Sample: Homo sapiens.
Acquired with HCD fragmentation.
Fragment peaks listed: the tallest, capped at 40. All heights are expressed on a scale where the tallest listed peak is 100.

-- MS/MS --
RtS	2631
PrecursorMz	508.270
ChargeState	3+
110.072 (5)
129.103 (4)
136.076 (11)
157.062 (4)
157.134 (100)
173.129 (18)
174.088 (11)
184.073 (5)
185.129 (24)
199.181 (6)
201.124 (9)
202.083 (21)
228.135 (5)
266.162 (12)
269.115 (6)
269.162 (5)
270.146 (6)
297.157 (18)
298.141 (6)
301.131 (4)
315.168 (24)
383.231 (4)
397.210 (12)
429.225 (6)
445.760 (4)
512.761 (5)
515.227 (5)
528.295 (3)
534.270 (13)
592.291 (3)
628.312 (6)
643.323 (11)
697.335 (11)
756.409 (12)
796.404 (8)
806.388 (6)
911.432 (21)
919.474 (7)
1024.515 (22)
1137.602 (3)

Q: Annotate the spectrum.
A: 269.115 = y2 | 397.210 = y3 | 534.270 = y4 | 697.335 = y5 | 796.404 = y6 | 911.432 = y7 | 1024.515 = y8 | 512.761 = y8++ | 1137.602 = y9 | 185.129 = b2 | 157.134 = a2 | 173.129 = int SI-CO | 174.088 = int NS-CO | 184.073 = int NS-H2O | 201.124 = int SI | 202.083 = int NS | 228.135 = int LN | 266.162 = int HK | 297.157 = int LNS-H2O | 301.131 = int YH | 315.168 = int LNS | 429.225 = int YHK | 515.227 = int DVYH | 528.295 = int VYHK | 592.291 = int YHKY | 110.072 = immonium H | 136.076 = immonium Y

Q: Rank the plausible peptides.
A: ALNSIIDVYHKYS
Conf.: confident, 99%